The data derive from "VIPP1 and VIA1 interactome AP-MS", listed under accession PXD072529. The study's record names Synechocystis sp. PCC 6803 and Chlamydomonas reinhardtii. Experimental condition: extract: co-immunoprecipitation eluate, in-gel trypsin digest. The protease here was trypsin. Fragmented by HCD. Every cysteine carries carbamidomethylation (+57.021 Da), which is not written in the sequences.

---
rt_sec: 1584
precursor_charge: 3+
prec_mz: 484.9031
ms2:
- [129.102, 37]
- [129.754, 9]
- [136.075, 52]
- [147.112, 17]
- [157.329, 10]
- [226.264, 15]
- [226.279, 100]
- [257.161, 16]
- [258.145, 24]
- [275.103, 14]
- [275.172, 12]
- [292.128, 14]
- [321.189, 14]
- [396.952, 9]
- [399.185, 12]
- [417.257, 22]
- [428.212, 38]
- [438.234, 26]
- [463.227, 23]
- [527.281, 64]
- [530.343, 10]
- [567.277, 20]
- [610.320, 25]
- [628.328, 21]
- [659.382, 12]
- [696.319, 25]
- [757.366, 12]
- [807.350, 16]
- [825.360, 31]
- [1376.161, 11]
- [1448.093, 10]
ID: KPSDVTEEEYQK
Match confidence: 90%
Calculated monoisotopic mass: 1451.6780 Da
Error: +6.5 ppm
Share of listed intensity explained: 64%
Bonds covered: 8 of 11
Protein match: Heat shock protein 90B (HSP90B, A0A220IUF1)
Taxon: Chlamydomonas reinhardtii
Observed mass: 1451.687 Da
Assignments: 129.102 y1-H2O; 136.075 Imm-Y; 147.112 y1; 257.161 y2-H2O; 258.145 y2-NH3; 275.172 y2; 292.128 internal YQ; 399.185 internal PSDV; 428.212 b4; 438.234 y3; 527.281 b5; 567.277 y4; 610.320 b6-H2O; 628.328 b6; 696.319 y5; 757.366 b7; 807.350 y6-H2O; 825.360 y6